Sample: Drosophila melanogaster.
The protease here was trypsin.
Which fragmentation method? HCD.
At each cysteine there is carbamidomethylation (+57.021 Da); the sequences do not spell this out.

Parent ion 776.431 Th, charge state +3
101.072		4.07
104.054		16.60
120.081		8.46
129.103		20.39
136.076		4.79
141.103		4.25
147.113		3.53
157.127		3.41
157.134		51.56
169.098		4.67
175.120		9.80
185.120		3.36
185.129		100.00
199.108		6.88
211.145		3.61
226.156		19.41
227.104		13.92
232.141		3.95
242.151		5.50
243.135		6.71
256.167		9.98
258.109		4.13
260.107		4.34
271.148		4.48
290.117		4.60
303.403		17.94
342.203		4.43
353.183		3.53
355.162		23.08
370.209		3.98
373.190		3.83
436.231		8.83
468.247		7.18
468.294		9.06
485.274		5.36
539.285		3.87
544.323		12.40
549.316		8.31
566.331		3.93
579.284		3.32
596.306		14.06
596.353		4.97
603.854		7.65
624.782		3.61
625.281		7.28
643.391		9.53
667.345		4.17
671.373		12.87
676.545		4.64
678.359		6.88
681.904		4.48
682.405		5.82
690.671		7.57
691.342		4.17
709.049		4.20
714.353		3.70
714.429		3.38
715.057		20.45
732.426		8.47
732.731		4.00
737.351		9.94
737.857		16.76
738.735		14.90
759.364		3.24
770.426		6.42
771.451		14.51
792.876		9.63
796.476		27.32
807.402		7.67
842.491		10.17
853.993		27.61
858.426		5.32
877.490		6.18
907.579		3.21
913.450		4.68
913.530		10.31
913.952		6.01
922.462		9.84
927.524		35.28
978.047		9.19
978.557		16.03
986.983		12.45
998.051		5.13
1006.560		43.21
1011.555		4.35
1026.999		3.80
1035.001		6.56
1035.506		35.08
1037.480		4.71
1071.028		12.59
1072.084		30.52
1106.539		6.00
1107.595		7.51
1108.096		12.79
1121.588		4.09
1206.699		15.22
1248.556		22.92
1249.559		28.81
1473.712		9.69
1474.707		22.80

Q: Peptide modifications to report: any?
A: No modification to report.

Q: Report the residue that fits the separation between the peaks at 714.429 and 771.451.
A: For a gap of 57.022, the match is glycine (G), with residue mass 57.021.

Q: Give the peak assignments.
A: 101.072 -> imm. Q; 104.054 -> imm. M; 120.081 -> imm. F; 157.134 -> a2; 175.120 -> y1; 185.129 -> b2; 242.151 -> int VAA; 260.107 -> int AMG; 290.117 -> int MGT; 370.209 -> int GLAQ; 373.190 -> b4; 544.323 -> y5; 603.854 -> y13++; 643.391 -> y6; 671.373 -> y20+++; 681.904 -> y14++; 682.405 -> y14++ isotope; 714.429 -> y7; 715.057 -> y21+++; 732.426 -> y15++; 738.735 -> y22+++; 770.426 -> precursor-H2O+++; 771.451 -> y8; 796.476 -> y16++; 842.491 -> y9; 853.993 -> y17++; 913.530 -> y10; 927.524 -> y18++; 978.047 -> y19++; 978.557 -> y19++ isotope; 998.051 -> y20-NH3++; 1006.560 -> y20++; 1072.084 -> y21++; 1107.595 -> y22++; 1108.096 -> y22++ isotope; 1121.588 -> b10; 1206.699 -> y13

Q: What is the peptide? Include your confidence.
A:
1. IAMGTFDKTRPPVAAGAVGLAQR 99%
Further peaks fit a co-eluting peptide: LAAPEQLQPKPDNDEELGFGR [z=3] - 232.141 -> y2; 256.167 -> b3; 436.231 -> y4; 549.316 -> y5; 678.359 -> y6; 807.402 -> y7; 1248.556 -> y11; 1473.712 -> y13